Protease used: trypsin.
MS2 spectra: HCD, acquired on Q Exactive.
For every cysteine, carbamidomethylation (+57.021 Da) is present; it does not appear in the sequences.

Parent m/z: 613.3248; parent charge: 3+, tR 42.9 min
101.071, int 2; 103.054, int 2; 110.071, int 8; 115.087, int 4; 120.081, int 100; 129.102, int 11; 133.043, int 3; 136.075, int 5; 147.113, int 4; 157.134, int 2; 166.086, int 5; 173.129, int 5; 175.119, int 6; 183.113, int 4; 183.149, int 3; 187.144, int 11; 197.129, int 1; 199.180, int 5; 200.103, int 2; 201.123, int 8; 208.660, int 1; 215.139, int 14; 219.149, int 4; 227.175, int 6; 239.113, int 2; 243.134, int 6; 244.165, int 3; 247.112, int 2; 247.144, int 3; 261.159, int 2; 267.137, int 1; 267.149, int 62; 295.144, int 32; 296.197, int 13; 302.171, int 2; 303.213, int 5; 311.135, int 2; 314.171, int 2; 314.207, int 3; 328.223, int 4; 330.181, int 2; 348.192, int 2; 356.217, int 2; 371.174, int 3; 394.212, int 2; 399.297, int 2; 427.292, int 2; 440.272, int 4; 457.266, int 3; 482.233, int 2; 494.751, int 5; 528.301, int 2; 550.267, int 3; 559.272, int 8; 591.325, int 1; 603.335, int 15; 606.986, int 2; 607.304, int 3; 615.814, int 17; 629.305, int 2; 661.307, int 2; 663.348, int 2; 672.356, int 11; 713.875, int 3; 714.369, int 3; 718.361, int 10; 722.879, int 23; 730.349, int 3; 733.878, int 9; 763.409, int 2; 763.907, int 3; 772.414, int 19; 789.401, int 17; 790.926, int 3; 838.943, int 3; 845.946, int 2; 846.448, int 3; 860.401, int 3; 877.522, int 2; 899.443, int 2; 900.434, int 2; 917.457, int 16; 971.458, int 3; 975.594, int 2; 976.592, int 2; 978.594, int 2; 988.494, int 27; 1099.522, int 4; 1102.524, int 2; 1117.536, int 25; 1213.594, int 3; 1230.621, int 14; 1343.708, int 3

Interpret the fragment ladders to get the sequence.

In neutral form, the 3+ precursor at m/z 613.3248 has a mass of 1836.953 Da.

Beginning at water plus a proton (19.018), read the y ions from the C-terminus:
y1 147.113: +128.095 = K
y2 303.213: +156.100 = R
y3 440.272: +137.059 = H
y4 603.335: +163.063 = Y
y5 718.361: +115.026 = D
y6 789.401: +71.040 = A
y7 917.457: +128.056 = Q
y8 988.494: +71.037 = A
y9 1117.536: +129.042 = E
y10 1230.621: +113.085 = L/I
y11 1343.708: +113.087 = L/I
The last y ion falls 494.25 short of MH+, which corresponds to residues left unassigned

The b-ion series, read from the N-terminus, with a start of 1.007 (one proton):
b2 295.144: +294.137 = a mass that would fit F + F
b3 394.212: +99.068 = V

b 394.212 plus y 1343.708 differs from the neutral mass plus two protons by 101.05 = T

So far the sequence reads [gap 294.137]VTLLEAQADYHRK, with masses in place of the unread parts. Leu and Ile weigh the same, so both are written L.

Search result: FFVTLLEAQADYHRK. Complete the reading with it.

294.137 = FF (calculated 294.137)
Peptide mass: 1836.952 Da (calculated).

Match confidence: 99%
Peak identities: 147.113 [y1]; 303.213 [y2]; 440.272 [y3]; 603.335 [y4]; 302.171 [y4++]; 718.361 [y5]; 789.401 [y6]; 917.457 [y7]; 988.494 [y8]; 494.751 [y8++]; 1117.536 [y9]; 559.272 [y9++]; 1230.621 [y10]; 615.814 [y10++]; 1343.708 [y11]; 672.356 [y11++]; 722.879 [y12++]; 772.414 [y13++]; 845.946 [y14++]; 295.144 [b2]; 394.212 [b3]; 129.102 [y1-H2O]; 899.443 [y7-H2O]; 900.434 [y7-NH3]; 1099.522 [y9-H2O]; 550.267 [y9-H2O++]; 1213.594 [y10-NH3]; 607.304 [y10-NH3++]; 663.348 [y11-H2O++]; 713.875 [y12-H2O++]; 714.369 [y12-NH3++]; 763.409 [y13-H2O++]; 763.907 [y13-NH3++]; 267.149 [a2]; 173.129 [internal VT-CO]; 183.113 [internal VT-H2O]; 187.144 [internal TL-CO]; 197.129 [internal TL-H2O]; 199.180 [internal LL-CO]; 200.103 [internal AQ]; 201.123 [internal VT]; 215.139 [internal TL]; 219.149 [internal FV-CO]; 227.175 [internal LL]; 243.134 [internal LE]; 247.144 [internal FV]; 296.197 [internal VTL-H2O]; 314.171 [internal LEA]; 314.207 [internal VTL]; 328.223 [internal TLL]; 330.181 [internal FVT-H2O]; 348.192 [internal FVT]; 356.217 [internal LLE]; 427.292 [internal VTLL]; 457.266 [internal TLLE]; 101.071 [Q immonium]; 110.071 [H immonium]; 120.081 [F immonium]; 136.075 [Y immonium]; 846.448 [y14++ 13C]